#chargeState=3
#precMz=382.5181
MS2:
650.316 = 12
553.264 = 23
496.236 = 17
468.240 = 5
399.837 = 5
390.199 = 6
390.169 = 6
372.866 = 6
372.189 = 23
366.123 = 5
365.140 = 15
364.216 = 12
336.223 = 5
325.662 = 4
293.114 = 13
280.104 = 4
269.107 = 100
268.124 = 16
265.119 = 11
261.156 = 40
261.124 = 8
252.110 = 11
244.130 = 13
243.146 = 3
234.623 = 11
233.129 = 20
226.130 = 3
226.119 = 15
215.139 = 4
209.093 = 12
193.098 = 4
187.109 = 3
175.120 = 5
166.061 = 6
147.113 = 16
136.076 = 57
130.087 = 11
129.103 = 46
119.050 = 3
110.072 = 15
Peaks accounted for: 110.072 -> H immonium; 129.103 -> y1-H2O; 130.087 -> y1-NH3; 136.076 -> Y immonium; 147.113 -> y1; 233.129 -> int(PY-CO); 243.146 -> y2-H2O; 244.130 -> y2-NH3; 252.110 -> int(HN); 261.124 -> int(PY); 261.156 -> y2; 265.119 -> int(YE-CO); 269.107 -> b2; 293.114 -> int(YE); 325.662 -> y5²⁺; 365.140 -> b3-H2O; 366.123 -> b3-NH3; 372.189 -> y3-H2O; 390.169 -> int(PYE); 390.199 -> y3; 468.240 -> a4; 496.236 -> b4; 553.264 -> y4; 650.316 -> y5
Interpretation: MHNIPYENK (almost certain, 99%)
Precursor mass error: -0.9 ppm
Share of listed intensity explained: 81%
Bond coverage: 6 of 8
Taxon: Exaiptasia diaphana

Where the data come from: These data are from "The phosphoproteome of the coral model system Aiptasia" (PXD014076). In terms of species, the sample is from Exaiptasia diaphana. The sample: material: whole anemones; extract: TiO2 phosphopeptide enrichment after high pH fractionation. The sample was digested using trypsin. Note that fragments of known charge are reported as if singly charged.